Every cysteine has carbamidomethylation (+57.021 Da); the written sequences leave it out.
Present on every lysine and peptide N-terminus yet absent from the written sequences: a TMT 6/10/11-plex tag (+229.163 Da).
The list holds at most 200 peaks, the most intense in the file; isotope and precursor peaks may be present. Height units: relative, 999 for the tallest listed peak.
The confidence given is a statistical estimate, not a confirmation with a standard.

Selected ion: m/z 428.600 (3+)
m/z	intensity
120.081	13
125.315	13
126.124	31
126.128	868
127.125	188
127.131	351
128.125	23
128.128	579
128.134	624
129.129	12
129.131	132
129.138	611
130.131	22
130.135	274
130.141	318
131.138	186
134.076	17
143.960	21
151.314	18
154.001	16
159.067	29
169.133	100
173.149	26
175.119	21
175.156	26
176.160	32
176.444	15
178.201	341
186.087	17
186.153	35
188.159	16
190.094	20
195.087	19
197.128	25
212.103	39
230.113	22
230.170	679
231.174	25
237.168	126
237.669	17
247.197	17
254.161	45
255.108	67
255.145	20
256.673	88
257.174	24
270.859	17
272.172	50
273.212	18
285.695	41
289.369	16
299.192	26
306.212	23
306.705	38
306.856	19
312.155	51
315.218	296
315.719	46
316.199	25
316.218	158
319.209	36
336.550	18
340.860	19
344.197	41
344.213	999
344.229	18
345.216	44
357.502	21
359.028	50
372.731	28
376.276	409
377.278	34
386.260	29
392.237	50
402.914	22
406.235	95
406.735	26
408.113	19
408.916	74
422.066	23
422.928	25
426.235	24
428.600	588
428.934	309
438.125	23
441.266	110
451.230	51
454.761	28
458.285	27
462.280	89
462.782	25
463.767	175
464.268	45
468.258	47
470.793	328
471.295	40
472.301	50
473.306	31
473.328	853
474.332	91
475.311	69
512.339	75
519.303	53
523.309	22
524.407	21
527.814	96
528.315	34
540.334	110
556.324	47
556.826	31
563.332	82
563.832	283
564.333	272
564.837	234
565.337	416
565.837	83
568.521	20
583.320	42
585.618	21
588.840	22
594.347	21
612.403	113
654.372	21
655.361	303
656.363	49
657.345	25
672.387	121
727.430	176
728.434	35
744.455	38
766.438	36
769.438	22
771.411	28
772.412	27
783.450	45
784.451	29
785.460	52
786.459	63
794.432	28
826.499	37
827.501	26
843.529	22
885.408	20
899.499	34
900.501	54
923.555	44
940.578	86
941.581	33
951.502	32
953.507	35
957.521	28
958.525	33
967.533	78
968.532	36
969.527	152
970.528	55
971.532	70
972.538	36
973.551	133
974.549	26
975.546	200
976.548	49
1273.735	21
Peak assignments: 376.28 [y1 +K]; 473.33 [y2 +P]; 237.17 [y2++]; 315.22 [y3++ +R]; 744.46 [y4 +D]; 372.73 [y4++]; 843.53 [y5 +V]; 940.58 [y6 +P]; 470.79 [y6++]; 344.21 [b1 +N]; 441.27 [b2 +P]; 540.33 [b3 +V]; 655.36 [b4 +D]; 406.24 [b5++ +R]; 454.76 [b6++ +P]; 612.40 [y3-NH3]; 306.71 [y3-NH3++]; 727.43 [y4-NH3]; 826.50 [y5-NH3]; 923.56 [y6-NH3]; 462.28 [y6-NH3++]; 523.31 [b3-NH3]; 794.43 [b5-NH3]; 512.34 [a3]; 422.93 [p-NH3+++]; 428.60 [p+++]; 169.13 [int. PV-CO]; 197.13 [int. PV]; 254.16 [int. RP]; 312.16 [int. PVD]; 468.26 [int. PVDR]; 230.17 [intact tag]; 126.12 [reporter]; 126.13 [reporter]; 127.13 [reporter]; 127.13 [reporter]; 128.13 [reporter]; 128.13 [reporter]; 128.13 [reporter]; 129.13 [reporter]; 129.13 [reporter]; 129.14 [reporter]; 130.13 [reporter]; 130.14 [reporter]; 130.14 [reporter]; 131.14 [reporter]; 231.17 [intact tag M+1]; 237.67 [y2++ M+1]; 315.72 [y3++ M+1]; 345.22 [b1 M+1]; 377.28 [y1 M+1]; 406.74 [b5++ M+1]; 428.93 [p+++ M+1]; 462.78 [y6-NH3++ M+1]; 471.30 [y6++ M+1]; 474.33 [y2 M+1]; 656.36 [b4 M+1]; 728.43 [y4-NH3 M+1]; 827.50 [y5-NH3 M+1]; 941.58 [y6 M+1]
Leading candidate: NPVDRPK
Reliability: 0.99
Modifications: only the fixed ones | Chemical formula: C51[13C]8H100N14[15N]2O15 | Calculated monoisotopic mass: 1282.7763 Da | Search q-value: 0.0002 | From protein: Ensconsin (Map7, O88735) | Protein positions: 267-273 | Precursor neutral mass: 1282.778 Da

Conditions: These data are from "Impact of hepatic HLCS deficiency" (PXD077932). Taxonomy: Mus musculus. Liver lysed in 8 M urea/TEAB, digested with LysC and trypsin, TMT 10-plex labelled, basic pH reverse-phase fractionation into 24 fractions, each run 2 h on Easy nLC 1200 with Orbitrap Fusion Lumos, HCD MS2. Protease: trypsin. Tandem mass spectra were obtained on Orbitrap Fusion Lumos by means of HCD fragmentation.